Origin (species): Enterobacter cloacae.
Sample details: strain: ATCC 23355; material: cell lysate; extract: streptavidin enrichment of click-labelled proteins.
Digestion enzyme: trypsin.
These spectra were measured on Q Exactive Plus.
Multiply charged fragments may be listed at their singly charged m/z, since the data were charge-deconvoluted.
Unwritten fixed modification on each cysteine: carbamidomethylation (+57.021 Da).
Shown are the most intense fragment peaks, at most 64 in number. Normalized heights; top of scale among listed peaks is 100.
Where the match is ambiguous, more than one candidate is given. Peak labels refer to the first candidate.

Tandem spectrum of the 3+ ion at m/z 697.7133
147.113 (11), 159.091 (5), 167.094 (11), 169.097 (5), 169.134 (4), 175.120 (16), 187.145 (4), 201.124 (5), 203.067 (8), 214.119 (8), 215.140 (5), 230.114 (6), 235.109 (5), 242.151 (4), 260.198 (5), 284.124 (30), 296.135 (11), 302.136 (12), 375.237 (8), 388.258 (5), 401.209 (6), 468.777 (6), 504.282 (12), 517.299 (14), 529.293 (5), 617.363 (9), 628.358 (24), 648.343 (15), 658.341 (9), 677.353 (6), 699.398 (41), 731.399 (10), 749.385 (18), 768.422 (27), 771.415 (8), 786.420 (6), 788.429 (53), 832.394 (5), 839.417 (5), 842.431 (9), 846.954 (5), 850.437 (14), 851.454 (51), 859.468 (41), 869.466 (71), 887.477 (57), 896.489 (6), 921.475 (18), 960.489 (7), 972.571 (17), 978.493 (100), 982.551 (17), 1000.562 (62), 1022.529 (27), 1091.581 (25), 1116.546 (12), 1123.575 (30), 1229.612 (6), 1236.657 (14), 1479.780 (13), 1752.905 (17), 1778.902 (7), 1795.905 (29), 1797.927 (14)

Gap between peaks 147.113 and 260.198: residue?
That is a gap of 113.085, so it matches leucine or isoleucine (L/I) (residue mass 113.084).

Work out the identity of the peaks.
[(978.493, "y9"), (869.466, "b8-H2O"), (1000.562, "b9"), (887.477, "b8"), (699.398, "b6"), (768.422, "b7-H2O"), (1091.581, "y10"), (628.358, "b5"), (749.385, "y6"), (921.475, "y8"), (972.571, "a9"), (982.551, "b9-H2O"), (648.343, "y5"), (850.437, "y7"), (517.299, "y4"), (147.113, "y1"), (960.489, "y9-H2O"), (230.114, "internal GAT"), (846.954, "y16-NH3++"), (215.140, "internal TL"), (529.293, "b4"), (260.198, "y2"), (388.258, "y3"), (242.151, "internal QL"), (187.145, "internal TL-CO")]

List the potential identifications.
RQPFVASTLLGATTMEQLK
Assignment confidence: 99%